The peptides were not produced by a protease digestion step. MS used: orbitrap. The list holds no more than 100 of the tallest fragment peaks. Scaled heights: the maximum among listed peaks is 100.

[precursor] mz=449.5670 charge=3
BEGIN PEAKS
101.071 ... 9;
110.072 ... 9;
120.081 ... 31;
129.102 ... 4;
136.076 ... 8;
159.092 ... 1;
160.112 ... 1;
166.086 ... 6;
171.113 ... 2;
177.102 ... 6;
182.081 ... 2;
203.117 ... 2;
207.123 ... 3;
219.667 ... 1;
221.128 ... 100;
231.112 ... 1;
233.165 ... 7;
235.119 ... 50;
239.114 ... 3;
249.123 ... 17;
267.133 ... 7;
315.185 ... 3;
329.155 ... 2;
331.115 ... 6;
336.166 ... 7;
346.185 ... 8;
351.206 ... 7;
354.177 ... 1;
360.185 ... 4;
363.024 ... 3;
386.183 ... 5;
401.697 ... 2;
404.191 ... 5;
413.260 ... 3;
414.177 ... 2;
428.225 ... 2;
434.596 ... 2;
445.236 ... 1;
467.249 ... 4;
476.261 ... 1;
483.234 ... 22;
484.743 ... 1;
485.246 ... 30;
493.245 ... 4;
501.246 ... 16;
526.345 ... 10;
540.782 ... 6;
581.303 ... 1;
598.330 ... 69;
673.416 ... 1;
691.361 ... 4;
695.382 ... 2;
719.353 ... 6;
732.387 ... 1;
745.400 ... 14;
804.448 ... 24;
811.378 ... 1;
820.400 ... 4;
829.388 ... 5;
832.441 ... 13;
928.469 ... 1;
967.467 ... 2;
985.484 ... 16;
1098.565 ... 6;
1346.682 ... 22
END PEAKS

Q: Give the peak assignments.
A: {"imm. H": 110.072, "imm. F": 120.081, "y1": 166.086, "int IG": 171.113, "int PH-CO": 207.123, "a2": 221.128, "b2-H2O": 231.112, "int PH": 235.119, "int HT": 239.114, "b2": 249.123, "y2": 267.133, "int GRD": 329.155, "int PHT": 336.166, "y3-H2O": 386.183, "y3": 404.191, "int VGRD": 428.225, "y4-H2O": 483.234, "y9^2": 493.245, "y4": 501.246, "b10^2": 540.782, "y7-H2O": 811.378, "y7": 829.388, "y8": 928.469, "y9-H2O": 967.467, "y9": 985.484, "y10": 1098.565, "precursor": 1346.682}

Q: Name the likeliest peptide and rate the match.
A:
1) TFIGVGRDPHTF [0.99]

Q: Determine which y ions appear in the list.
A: y1, y2, y3, y4, y7, y8, y9 and y10.

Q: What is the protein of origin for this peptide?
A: Amyloid-beta A4 precursor protein-binding family B member 3 (APBB3, O95704), residues 363 to 374.

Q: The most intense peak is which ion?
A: The signal at m/z 221.128 corresponds to a2, namely the first 2 residues (TF), charge 1+, minus CO.

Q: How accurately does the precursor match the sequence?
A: Theoretical m/z = 449.5666, thus error = +1.0 ppm.